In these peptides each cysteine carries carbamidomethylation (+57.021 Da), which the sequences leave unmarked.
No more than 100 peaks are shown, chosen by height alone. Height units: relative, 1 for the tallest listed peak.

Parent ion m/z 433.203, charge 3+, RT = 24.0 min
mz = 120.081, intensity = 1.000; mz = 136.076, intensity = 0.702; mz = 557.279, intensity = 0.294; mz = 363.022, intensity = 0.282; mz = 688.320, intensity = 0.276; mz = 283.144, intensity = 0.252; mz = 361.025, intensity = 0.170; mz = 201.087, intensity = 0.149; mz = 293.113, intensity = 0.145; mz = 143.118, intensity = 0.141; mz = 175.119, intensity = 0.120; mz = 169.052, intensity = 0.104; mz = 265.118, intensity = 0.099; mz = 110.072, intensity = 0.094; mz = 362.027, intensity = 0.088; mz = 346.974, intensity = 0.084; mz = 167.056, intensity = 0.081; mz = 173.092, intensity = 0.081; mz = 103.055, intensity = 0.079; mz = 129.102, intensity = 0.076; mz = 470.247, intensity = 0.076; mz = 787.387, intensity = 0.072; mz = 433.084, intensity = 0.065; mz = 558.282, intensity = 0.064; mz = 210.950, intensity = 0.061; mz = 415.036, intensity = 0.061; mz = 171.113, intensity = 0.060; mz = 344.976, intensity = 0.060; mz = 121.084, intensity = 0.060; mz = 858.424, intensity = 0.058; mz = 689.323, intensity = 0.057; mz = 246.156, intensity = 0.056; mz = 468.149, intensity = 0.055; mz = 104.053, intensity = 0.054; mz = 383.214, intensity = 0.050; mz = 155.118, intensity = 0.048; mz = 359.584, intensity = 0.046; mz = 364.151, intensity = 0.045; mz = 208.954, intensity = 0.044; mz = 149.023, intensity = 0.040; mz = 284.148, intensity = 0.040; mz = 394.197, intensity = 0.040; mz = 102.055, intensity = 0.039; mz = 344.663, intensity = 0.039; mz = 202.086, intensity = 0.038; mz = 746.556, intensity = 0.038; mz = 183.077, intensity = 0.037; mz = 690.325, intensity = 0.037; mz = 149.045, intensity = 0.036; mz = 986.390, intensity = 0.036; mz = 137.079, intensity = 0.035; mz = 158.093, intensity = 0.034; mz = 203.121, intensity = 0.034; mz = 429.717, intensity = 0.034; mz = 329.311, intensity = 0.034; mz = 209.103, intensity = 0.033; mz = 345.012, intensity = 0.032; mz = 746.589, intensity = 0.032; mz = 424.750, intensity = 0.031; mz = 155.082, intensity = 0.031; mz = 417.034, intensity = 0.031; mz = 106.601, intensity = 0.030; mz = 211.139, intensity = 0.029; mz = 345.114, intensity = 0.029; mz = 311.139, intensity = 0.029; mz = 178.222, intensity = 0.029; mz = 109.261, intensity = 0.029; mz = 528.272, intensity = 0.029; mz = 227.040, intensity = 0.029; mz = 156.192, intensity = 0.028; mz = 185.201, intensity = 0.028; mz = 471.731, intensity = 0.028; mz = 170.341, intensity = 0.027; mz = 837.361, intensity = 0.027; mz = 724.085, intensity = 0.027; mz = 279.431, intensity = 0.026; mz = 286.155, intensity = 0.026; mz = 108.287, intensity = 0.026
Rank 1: FYEAVMSSHAR - confident
Calculated monoisotopic mass: 1296.5921 Da; Matched intensity: 66%; Bonds covered: 9 of 10; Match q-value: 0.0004; Protein: Ribonuclease R (rnr, P21499); Protein positions: 370-380; Taxon: Escherichia coli; Residues the ladder does not order: F1-Y2
Peak identities:
- 175.119: y(1)
- 246.156: y(2)
- 383.214: y(3)
- 470.247: y(4)
- 557.279: y(5)
- 688.320: y(6)
- 344.663: y(6)++
- 787.387: y(7)
- 394.197: y(7)++
- 858.424: y(8)
- 429.717: y(8)++
- 311.139: b(2)
- 158.093: y(1)-NH3
- 283.144: a(2)
- 143.118: int. AV-CO
- 171.113: int. AV
- 173.092: int. EA-CO
- 183.077: int. EA-H2O
- 201.087: int. EA
- 209.103: int. HA
- 265.118: int. YE-CO
- 293.113: int. YE
- 364.151: int. YEA
- 102.055: imm(E)
- 104.053: imm(M)
- 110.072: imm(H)
- 120.081: imm(F)
- 136.076: imm(Y)
- 121.084: imm(F) iso1
- 137.079: imm(Y) iso1
- 284.148: a(2) iso1
- 558.282: y(5) iso1
- 689.323: y(6) iso1
- 690.325: y(6) iso2

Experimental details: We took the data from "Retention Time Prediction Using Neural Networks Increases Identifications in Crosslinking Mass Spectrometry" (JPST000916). The sample was prepared from Escherichia coli. Sample details: strain: K-12 BW25113; material: cell lysate (soluble high molecular weight proteome); treatment: crosslinked with disuccinimidyl suberate; extract: SEC fractions pooled, SCX and hSAX fractionation; fraction: SCX 18, hSAX 10. Proteolytic enzyme: trypsin. Spectrometer: Q Exactive.